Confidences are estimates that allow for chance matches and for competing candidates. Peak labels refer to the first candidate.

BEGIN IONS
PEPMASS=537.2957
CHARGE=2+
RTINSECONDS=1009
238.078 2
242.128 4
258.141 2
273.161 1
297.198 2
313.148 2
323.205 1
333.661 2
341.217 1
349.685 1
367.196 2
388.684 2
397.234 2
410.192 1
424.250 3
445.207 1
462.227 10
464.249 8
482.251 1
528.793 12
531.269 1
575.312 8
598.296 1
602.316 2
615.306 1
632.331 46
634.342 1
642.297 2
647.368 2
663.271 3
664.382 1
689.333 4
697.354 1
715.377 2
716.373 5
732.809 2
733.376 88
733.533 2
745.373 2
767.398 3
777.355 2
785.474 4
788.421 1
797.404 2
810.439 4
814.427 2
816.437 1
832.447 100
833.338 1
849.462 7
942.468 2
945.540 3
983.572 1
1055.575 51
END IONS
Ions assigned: 462.227 y4; 575.312 y5; 632.331 y6; 733.376 y7; 367.196 y7++; 832.447 y8; 945.540 y9; 341.217 b3; 445.207 y4-NH3; 615.306 y6-NH3; 715.377 y7-H2O; 814.427 y8-H2O; 323.205 b3-H2O; 424.250 b4-H2O; 482.251 b5-NH3; 810.439 b8-H2O; 528.793 parent-NH3++; 258.141 int(VTG)
First choice: QIVTGLSEAR
Reliability: 99%
Chemical formula: C45H80N14O16
Precursor error: -10.1 ppm
Intensity explained: 68%
Species: Periconia digitata
Neutral mass: 1072.577 Da

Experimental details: The material is from Periconia digitata. Conditions of this sample: strain: Y3 (CNCM I-4278); material: mycelium. The enzyme used for digestion was trypsin. These spectra were measured on timsTOF Pro.